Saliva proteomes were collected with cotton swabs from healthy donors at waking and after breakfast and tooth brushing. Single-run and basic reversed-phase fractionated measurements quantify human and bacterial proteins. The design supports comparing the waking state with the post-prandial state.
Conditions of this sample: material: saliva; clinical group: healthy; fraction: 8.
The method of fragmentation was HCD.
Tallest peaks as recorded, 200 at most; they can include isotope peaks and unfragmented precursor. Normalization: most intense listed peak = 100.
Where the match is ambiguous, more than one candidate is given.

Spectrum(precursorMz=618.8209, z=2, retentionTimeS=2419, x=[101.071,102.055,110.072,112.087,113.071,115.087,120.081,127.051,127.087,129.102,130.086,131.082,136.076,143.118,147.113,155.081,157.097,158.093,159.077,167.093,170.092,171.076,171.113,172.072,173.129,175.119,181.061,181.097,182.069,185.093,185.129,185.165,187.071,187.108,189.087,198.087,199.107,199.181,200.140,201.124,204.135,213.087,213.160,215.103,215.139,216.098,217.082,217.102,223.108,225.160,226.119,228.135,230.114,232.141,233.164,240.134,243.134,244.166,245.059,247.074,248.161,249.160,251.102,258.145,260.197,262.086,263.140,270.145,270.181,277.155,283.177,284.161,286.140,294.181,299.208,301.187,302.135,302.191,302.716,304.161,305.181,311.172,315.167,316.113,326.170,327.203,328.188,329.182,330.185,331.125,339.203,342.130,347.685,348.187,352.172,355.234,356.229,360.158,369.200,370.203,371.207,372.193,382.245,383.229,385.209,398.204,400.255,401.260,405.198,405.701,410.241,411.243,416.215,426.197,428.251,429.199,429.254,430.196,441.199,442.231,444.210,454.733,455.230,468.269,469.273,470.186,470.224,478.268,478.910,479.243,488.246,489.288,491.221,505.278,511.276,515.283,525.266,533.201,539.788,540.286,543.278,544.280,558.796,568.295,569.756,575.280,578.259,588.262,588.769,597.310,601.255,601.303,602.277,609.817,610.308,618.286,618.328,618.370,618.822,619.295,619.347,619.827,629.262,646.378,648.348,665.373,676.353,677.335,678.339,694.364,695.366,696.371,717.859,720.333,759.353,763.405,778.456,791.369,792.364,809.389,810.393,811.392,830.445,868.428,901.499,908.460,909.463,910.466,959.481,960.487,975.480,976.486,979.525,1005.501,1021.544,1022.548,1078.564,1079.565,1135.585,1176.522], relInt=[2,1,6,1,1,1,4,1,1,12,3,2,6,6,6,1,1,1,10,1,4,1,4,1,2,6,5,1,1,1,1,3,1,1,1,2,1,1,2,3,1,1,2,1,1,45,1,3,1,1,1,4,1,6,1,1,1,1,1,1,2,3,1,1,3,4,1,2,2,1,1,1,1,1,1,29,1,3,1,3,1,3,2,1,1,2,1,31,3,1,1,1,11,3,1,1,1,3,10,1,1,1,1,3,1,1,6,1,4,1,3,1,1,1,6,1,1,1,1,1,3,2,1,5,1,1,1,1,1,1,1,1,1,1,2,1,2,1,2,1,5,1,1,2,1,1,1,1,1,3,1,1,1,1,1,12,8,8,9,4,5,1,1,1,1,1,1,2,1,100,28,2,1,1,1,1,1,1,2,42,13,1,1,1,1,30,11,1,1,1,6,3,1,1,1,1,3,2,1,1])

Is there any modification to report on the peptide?
No, nothing to report.

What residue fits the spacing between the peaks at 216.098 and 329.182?
Measured gap 113.084 versus residue mass 113.084: a match to leucine or isoleucine (L/I).

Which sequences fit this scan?
- TGGLVDPEVHGR [very high]

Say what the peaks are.
- 175.12: y1
- 232.14: y2
- 369.20: y3
- 468.27: y4
- 597.31: y5
- 694.36: y6
- 347.69: y6++
- 809.39: y7
- 405.20: y7++
- 908.46: y8
- 454.73: y8++
- 1021.54: y9
- 511.28: y9++
- 1078.56: y10
- 539.79: y10++
- 1135.59: y11
- 568.30: y11++
- 159.08: b2
- 216.10: b3
- 329.18: b4
- 428.25: b5
- 543.28: b6
- 1005.50: b10
- 158.09: y1-NH3
- 352.17: y3-NH3
- 676.35: y6-H2O
- 677.34: y6-NH3
- 792.36: y7-NH3
- 198.09: b3-H2O
- 311.17: b4-H2O
- 410.24: b5-H2O
- 525.27: b6-H2O
- 131.08: a2
- 301.19: a4
- 400.26: a5
- 515.28: a6
- 609.82: precursor-H2O++
- 610.31: precursor-NH3++
- 618.82: precursor++
- 143.12: GL-CO internal
- 171.11: GL internal
- 185.09: DP-CO internal
- 185.17: LV-CO internal
- 187.11: VD-CO internal
- 213.09: DP internal
- 213.16: LV internal
- 215.10: VD internal
- 228.14: GGL internal
- 270.18: GLV internal
- 326.17: PEV internal
- 327.20: GGLV internal
- 328.19: LVD internal
- 342.13: DPE internal
- 385.21: GLVD internal
- 441.20: VDPE internal
- 102.06: E immonium
- 110.07: H immonium
- 112.09: R-NH3 immonium
- 217.10: b3 isotope
- 302.19: a4 isotope
- 330.19: b4 isotope
- 348.19: y6++ isotope
- 370.20: y3 isotope
- 401.26: a5 isotope
- 405.70: y7++ isotope
- 411.24: b5-H2O isotope
- 429.25: b5 isotope
- 455.23: y8++ isotope
- 469.27: y4 isotope
- 540.29: y10++ isotope
- 544.28: b6 isotope
- 678.34: y6-NH3 isotope
- 695.37: y6 isotope
- 696.37: y6 2nd isotope
- 810.39: y7 isotope
- 811.39: y7 2nd isotope
- 909.46: y8 isotope
- 910.47: y8 2nd isotope
- 1022.55: y9 isotope
- 1079.57: y10 isotope